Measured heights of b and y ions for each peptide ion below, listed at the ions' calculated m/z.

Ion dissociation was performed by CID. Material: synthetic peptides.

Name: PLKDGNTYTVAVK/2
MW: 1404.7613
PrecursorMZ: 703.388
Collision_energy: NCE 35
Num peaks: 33
211.144 3 b2
246.181 4 y2
313.169 2 b6^2+
317.218 8 y3
339.239 10 b3
391.226 1 y7^2+
416.287 8 y4
445.224 2 b8^2+
448.248 1 y8^2+
454.266 15 b4
495.748 3 b9^2+
511.287 2 b5
517.334 12 y5
534.272 1 y10^2+
545.282 9 b10^2+
580.801 8 b11^2+
598.320 100 y11^2+
625.330 13 b6
630.335 11 b12^2+
654.862 27 y12^2+
680.398 14 y6
726.378 3 b7
781.445 8 y7
889.441 8 b8
895.488 4 y8
952.510 42 y9
990.489 6 b9
1067.537 66 y10
1089.557 11 b10
1160.595 13 b11
1195.632 19 y11
1259.663 13 b12
1308.716 2 y12

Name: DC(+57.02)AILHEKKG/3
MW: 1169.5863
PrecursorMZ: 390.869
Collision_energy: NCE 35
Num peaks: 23
166.618 1 y3^2+
204.134 5 y2
231.140 1 y4^2+
276.065 45 b2
299.669 15 y5^2+
332.229 8 y3
347.102 16 b3
356.211 60 y6^2+
412.753 100 y7^2+
420.189 2 b7^2+
460.186 4 b4
461.272 7 y4
484.237 2 b8^2+
528.287 13 y9^2+
548.284 5 b9^2+
573.270 1 b5
598.331 8 y5
710.329 1 b6
711.415 4 y6
824.499 1 y7
839.372 1 b7
895.536 1 y8
967.467 1 b8

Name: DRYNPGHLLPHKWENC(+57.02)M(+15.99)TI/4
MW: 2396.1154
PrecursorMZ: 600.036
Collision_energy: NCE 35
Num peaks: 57
218.103 1 b3^2+
233.150 4 y2
272.135 1 b2
275.124 1 b4^2+
318.491 1 b8^3+
323.651 1 b5^2+
352.162 4 b6^2+
356.186 1 b9^3+
380.185 1 y3
388.537 1 b10^3+
412.183 1 y9^3+
420.691 11 b7^2+
434.223 4 b11^3+
435.199 2 b3
444.534 1 y10^3+
477.233 33 b8^2+
482.229 1 y11^3+
519.923 6 y12^3+
533.775 12 b9^2+
540.216 11 y4
549.241 6 y8^2+
549.242 6 b4
565.610 5 y13^3+
582.301 27 b10^2+
584.617 100 y14^3+
616.968 2 y15^3+
619.976 7 b15^3+
646.294 1 b5
650.831 10 b11^2+
654.259 3 y5
654.982 1 y16^3+
666.297 2 y10^2+
673.320 16 b16^3+
703.316 7 b6
709.336 2 y17^3+
714.878 5 b12^2+
722.332 38 b17^3+
722.839 38 y11^2+
756.014 55 b18^3+
761.370 2 y18^3+
779.381 4 y12^2+
783.301 1 y6
807.918 6 b13^2+
840.375 3 b7
847.911 4 y13^2+
872.439 2 b14^2+
876.421 1 y14^2+
929.461 1 b15^2+
953.459 3 b8
969.380 2 y7
1009.476 1 b16^2+
1063.501 1 y17^2+
1066.543 2 b9
1097.475 1 y8
1141.552 1 y18^2+
1234.534 1 y9
1331.587 1 y10

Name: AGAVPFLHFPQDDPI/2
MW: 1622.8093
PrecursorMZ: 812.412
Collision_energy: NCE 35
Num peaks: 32
229.155 4 y2
299.171 13 b4
344.182 5 y3
396.224 1 b5
397.221 1 b8^2+
459.209 2 y4
519.282 1 b10^2+
541.269 1 y9^2+
543.293 3 b6
583.311 10 b11^2+
587.267 1 y5
640.825 5 b12^2+
656.377 9 b7
663.330 89 y11^2+
684.320 26 y6
698.338 19 b13^2+
712.864 15 y12^2+
746.865 29 b14^2+
748.383 7 y13^2+
776.893 7 y14^2+
793.436 11 b8
831.388 9 y7
940.504 22 b9
968.447 15 y8
1037.557 7 b10
1081.531 5 y9
1165.615 10 b11
1228.600 2 y10
1280.642 15 b12
1325.652 100 y11
1395.669 68 b13
1424.721 1 y12

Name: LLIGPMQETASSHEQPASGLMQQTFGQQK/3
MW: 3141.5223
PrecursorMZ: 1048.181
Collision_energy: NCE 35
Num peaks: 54
340.259 3 b3
354.687 2 y6^2+
397.281 17 b4
403.230 5 y3
460.251 23 y4
494.334 6 b5
548.266 10 y9^2+
604.808 2 y10^2+
607.320 34 y5
625.374 6 b6
633.319 6 y11^2+
676.835 8 y12^2+
683.345 1 b13^2+
708.367 33 y6
712.354 9 y13^2+
753.433 10 b7
760.880 100 y14^2+
811.896 28 b15^2+
824.909 18 y15^2+
836.426 21 y7
860.422 9 b16^2+
882.475 22 b8
889.431 6 y16^2+
939.457 34 b18^2+
957.960 25 y17^2+
964.485 47 y8
967.967 49 b19^2+
983.523 13 b9
1001.476 16 y18^2+
1054.560 4 b10
1080.511 27 y20^2+
1095.525 37 y9
1131.034 33 y21^2+
1141.592 6 b11
1154.059 10 b22^2+
1195.556 43 y22^2+
1208.609 15 y10
1228.624 8 b12
1259.585 36 y23^2+
1265.631 37 y11
1268.612 19 b24^2+
1352.663 35 y12
1365.683 23 b13
1423.700 9 y13
1434.686 14 b27^2+
1458.684 87 y27^2+
1494.726 6 b14
1498.716 17 b28^2+
1520.753 40 y14
1622.784 34 b15
1648.811 6 y15
1719.837 1 b16
1790.874 2 b17
1914.913 1 y17

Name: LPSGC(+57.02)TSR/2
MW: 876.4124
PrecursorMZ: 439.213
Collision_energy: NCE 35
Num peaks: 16
175.119 4 y1
211.144 7 b2
262.118 3 y4^2+
262.151 3 y2
298.176 2 b3
334.145 4 y6^2+
355.198 6 b4
363.199 4 y3
382.671 100 y7^2+
515.228 4 b5
523.229 6 y4
580.251 9 y5
616.276 5 b6
667.283 27 y6
703.308 1 b7
764.336 9 y7

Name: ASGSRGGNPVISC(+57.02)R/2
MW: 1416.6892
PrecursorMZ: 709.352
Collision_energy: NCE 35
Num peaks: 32
287.141 1 b7^2+
303.130 3 b4
335.150 8 y2
344.162 3 b8^2+
392.688 5 b9^2+
422.182 47 y3
423.219 6 y7^2+
442.223 7 b10^2+
459.231 22 b5
480.240 2 y9^2+
498.765 6 b11^2+
516.253 4 b6
535.266 32 y4
542.281 2 b12^2+
558.291 8 y10^2+
573.274 6 b7
601.807 4 y11^2+
622.296 7 b13^2+
630.317 27 y12^2+
634.334 12 y5
673.833 14 y13^2+
687.317 90 b8
731.387 100 y6
784.370 4 b9
845.430 15 y7
883.438 48 b10
902.451 24 y8
959.473 98 y9
996.522 88 b11
1083.554 21 b12
1115.574 1 y10
1243.585 23 b13

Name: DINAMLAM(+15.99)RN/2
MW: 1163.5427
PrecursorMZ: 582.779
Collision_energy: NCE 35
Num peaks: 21
229.118 9 b2
289.162 12 y2
343.161 12 b3
376.183 2 y6^2+
411.702 1 y7^2+
414.198 26 b4
436.197 26 y3
468.723 28 y8^2+
507.234 66 y4
516.752 29 b9^2+
525.265 10 y9^2+
545.239 46 b5
620.318 45 y5
658.323 39 b6
729.360 20 b7
751.359 100 y6
822.396 15 y7
876.395 13 b8
936.439 18 y8
1032.496 19 b9
1049.523 1 y9

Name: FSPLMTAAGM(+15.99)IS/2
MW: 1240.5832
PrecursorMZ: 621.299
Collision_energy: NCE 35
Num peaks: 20
219.134 10 y2
235.108 18 b2
332.160 11 b3
366.169 2 y3
423.191 33 y4
445.245 44 b4
494.228 100 y5
565.265 36 y6
576.285 80 b5
666.313 32 y7
677.333 21 b6
748.370 36 b7
797.353 21 y8
819.407 52 b8
876.428 3 b9
910.437 6 y9
1007.490 18 y10
1023.464 26 b10
1094.522 8 y11
1136.548 4 b11

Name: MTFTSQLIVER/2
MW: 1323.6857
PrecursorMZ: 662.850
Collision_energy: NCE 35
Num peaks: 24
233.095 9 b2
304.162 30 y2
315.203 1 y5^2+
379.232 1 y6^2+
380.164 4 b3
403.230 100 y3
422.748 1 y7^2+
473.272 1 y8^2+
481.212 16 b4
516.314 55 y4
546.806 59 y9^2+
568.244 4 b5
597.330 13 y10^2+
629.398 39 y5
696.302 10 b6
757.457 34 y6
809.386 20 b7
844.489 60 y7
922.470 34 b8
945.536 46 y8
1021.539 12 b9
1092.605 47 y9
1150.581 9 b10
1193.652 6 y10